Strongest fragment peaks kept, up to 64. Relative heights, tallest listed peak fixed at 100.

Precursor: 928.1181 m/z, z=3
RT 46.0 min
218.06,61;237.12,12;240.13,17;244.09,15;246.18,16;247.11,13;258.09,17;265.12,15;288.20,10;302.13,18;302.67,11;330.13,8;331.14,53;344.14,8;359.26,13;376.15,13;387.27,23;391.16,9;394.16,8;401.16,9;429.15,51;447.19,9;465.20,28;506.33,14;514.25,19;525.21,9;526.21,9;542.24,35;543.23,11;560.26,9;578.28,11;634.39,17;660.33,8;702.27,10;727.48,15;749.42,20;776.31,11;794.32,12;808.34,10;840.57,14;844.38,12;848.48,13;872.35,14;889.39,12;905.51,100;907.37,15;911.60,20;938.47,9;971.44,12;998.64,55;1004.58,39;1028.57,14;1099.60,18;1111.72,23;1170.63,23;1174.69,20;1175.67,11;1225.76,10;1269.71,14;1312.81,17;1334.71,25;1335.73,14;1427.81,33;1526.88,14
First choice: YTEAIDDVPC[+57.0215]GNIC[+57.0215]GLVGVDQFLVK 0.99
Precursor mass error: -1.0 ppm
Intensity explained: 47%
Backbone bonds with an ion: 16 of 24
Precursor neutral mass: 2781.332 Da
Residues the ladder does not order: Y1-T2, P9-I13, G15-L16, V24-K25
Annotated peaks:
y2 246.18
y3 359.26
y4 506.33
y5 634.39
y6 749.42
y7 848.48
y8 905.51
y9 1004.58
y11 1174.69
y12 1334.71
y17++ 938.47
b2 265.12
b3 394.16
b4 465.20
b5 578.28
b7 808.34
b2-H2O 247.11
b3-H2O 376.15
b4-H2O 447.19
b5-H2O 560.26
b8-H2O 889.39
a2 237.12
internal-TEA 302.13
internal-DDV 330.13
internal-IDD 344.14
internal-DQF 391.16
internal-PC[+57.0215]GN 429.15
internal-PC[+57.0215]GNI 542.24
internal-PC[+57.0215]GNIC[+57.0215] 702.27
Likely co-fragmented peptide: GC[+57.0215]IVDSNLSALNLIVIR (2+, m/z 929.02): b2 218.06, y2 288.20, b3 331.14, y3 387.27, y6 727.48, y7 840.57, y8 911.60, y9 998.64, y10 1111.72, y11 1225.76, y13 1427.81, y14 1526.88

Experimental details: Taxon: Echinococcus multilocularis. Conditions of this sample: material: metacestode vesicle tissue; method: nanoLC C18, Q Exactive, data-dependent label-free. The protease here was trypsin. Tandem mass spectra were obtained by HCD.